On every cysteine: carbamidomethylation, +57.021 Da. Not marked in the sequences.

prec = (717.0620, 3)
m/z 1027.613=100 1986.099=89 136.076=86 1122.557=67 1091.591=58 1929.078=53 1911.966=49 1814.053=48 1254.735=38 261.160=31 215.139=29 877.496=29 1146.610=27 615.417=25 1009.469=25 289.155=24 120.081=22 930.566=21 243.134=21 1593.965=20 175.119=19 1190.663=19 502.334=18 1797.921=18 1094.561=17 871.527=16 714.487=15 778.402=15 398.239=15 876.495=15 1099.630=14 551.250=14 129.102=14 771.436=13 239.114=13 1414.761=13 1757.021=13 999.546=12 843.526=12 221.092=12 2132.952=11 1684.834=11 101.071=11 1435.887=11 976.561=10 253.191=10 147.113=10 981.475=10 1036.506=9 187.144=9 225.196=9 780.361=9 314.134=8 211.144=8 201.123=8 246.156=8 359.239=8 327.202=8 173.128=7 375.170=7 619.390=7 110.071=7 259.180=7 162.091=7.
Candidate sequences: {"YGDGYSRPLLPSEVLTILR": "99%"}
Mods: none | Chemical formula: C98H157N25O29 | Calculated monoisotopic mass: 2148.1579 Da | Precursor error: +2.9 ppm | Explained intensity: 52% | Measured neutral mass: 2148.164 Da
Matched peaks: 1027.613 y9, 1986.099 y18, 136.076 Imm-Y, 1122.557 b10, 1929.078 y17, 1814.053 y16, 215.139 int. LT, 615.417 y5, 1009.469 b9, 930.566 y8, 1593.965 y14, 175.119 y1, 502.334 y4, 1094.561 a10, 714.487 y6, 1757.021 y15, 843.526 y7, 221.092 b2, 981.475 a9, 187.144 int. LT-CO, 314.134 int. PSE, 211.144 int. PL

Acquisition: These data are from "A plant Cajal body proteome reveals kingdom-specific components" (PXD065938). organism=Nicotiana benthamiana. Sample conditions: material: leaf nuclear fractions and isolated Cajal bodies; extract: fluorescence-activated sorted nuclei and particles, crosslink reversed; method: label-free, Orbitrap Exploris 480, top20 HCD; pooled peak list. For digestion, trypsin was used. Where isotope peaks gave a fragment's charge, it was converted to its singly charged m/z.